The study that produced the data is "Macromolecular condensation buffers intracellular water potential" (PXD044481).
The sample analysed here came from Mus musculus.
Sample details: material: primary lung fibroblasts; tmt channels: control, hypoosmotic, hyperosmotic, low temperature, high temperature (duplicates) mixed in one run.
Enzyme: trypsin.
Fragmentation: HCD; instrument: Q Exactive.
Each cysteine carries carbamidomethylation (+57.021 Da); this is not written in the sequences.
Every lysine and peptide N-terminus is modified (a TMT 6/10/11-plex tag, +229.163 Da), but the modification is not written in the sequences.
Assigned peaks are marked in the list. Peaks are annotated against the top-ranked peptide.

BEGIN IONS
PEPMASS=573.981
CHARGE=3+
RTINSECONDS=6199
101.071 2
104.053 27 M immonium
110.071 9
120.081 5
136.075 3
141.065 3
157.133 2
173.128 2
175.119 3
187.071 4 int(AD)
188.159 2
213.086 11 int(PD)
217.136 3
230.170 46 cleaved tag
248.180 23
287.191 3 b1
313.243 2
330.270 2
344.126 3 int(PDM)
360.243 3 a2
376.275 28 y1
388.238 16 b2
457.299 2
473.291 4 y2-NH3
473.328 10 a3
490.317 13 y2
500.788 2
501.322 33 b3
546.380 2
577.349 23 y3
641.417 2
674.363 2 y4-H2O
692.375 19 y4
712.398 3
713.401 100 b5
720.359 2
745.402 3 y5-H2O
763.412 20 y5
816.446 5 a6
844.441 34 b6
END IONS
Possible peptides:
1. GTIPDMIADSNK, 0.99
Modified residues: only the fixed ones
Molecular formula: C68[13C]8H128N16[15N]2O24S
Intensity explained: 84%
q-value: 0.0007
Observed mass: 1718.921 Da